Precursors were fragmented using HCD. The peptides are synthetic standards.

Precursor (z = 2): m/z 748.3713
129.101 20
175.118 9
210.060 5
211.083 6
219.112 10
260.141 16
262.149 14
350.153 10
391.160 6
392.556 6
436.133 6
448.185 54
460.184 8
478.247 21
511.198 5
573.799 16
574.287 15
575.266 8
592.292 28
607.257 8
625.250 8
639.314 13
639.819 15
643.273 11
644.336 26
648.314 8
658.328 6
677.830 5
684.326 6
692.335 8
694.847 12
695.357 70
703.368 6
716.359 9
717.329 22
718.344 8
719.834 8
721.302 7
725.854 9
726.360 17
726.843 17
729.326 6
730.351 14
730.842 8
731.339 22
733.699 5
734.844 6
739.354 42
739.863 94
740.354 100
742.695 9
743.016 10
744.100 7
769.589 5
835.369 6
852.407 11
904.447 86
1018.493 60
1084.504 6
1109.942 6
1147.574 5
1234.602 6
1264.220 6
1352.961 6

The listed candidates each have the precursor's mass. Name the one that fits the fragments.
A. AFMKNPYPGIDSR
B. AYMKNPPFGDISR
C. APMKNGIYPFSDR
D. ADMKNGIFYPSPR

A

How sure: near certain, 99%
Annotated peaks: 175.118 is y1, 219.112 is b2, 260.141 is int(MK), 262.149 is y2, 350.153 is b3, 478.247 is b4, 573.799 is y10 2+, 575.266 is b5-NH3, 592.292 is b5, 639.314 is y11 2+, 639.819 is y11 2+ iso1, 644.336 is y6, 739.863 is precursor-NH3 2+, 852.407 is b7, 904.447 is y8, 1018.493 is y9, 1234.602 is b11